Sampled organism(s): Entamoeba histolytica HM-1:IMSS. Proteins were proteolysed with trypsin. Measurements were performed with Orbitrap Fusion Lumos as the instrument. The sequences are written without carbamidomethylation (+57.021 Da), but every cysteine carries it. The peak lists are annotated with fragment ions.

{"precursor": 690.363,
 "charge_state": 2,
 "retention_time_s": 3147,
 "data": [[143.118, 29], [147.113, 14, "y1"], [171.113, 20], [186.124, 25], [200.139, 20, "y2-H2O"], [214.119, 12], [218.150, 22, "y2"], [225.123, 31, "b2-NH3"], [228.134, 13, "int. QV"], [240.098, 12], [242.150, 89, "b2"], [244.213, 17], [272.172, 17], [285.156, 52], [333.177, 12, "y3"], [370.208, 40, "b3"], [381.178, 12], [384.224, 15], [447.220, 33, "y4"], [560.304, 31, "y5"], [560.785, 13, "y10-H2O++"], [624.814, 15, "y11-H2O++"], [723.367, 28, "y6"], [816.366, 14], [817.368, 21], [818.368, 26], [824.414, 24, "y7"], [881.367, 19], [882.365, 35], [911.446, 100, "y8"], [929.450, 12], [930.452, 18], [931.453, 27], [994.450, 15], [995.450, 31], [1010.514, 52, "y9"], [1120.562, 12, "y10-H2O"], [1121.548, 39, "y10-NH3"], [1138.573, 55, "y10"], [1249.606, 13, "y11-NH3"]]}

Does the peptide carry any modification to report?
None to report.

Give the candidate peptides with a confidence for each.
LQQVSTYLNDAK
Certainty: very strong

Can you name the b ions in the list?
b2 and b3.